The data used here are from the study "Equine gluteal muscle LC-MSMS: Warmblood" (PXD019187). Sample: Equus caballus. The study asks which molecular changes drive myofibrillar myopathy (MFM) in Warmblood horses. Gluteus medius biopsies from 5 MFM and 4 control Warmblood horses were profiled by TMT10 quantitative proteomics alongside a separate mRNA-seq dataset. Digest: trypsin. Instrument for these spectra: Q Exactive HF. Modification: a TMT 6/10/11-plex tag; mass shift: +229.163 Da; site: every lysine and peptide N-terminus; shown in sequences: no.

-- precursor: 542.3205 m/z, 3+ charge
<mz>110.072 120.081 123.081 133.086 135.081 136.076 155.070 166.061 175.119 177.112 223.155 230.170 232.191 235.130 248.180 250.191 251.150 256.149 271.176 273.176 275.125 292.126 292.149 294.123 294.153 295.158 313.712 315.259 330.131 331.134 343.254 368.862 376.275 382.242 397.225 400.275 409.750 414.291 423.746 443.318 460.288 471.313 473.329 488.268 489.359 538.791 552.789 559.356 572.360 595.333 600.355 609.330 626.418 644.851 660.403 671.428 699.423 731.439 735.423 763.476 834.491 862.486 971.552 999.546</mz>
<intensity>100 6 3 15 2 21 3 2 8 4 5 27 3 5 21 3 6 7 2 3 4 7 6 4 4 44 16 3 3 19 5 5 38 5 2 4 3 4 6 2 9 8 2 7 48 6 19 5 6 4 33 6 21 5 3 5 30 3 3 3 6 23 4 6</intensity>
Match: IGAEVYHHLK, 99%
Mods: only the fixed ones
Formula: C70[13C]8H123N17[15N]2O18
Cleavages seen: 9 of 9
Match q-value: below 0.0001
Protein's organism: Equus caballus
Measured neutral mass: 1623.940 Da
Explained peaks: 110.072 is immonium H; 136.076 is immonium Y; 223.155 is int(HL-CO); 230.170 is intact tag; 251.150 is int(HL); 275.125 is int(HH); 313.712 is y3 2+; 315.259 is a1; 343.254 is b1; 376.275 is y1; 382.242 is y4 2+; 400.275 is b2; 443.318 is a3; 471.313 is b3; 489.359 is y2; 572.360 is a4; 600.355 is b4; 626.418 is y3; 671.428 is a5; 699.423 is b5; 763.476 is y4; 834.491 is a6; 862.486 is b6; 971.552 is a7; 999.546 is b7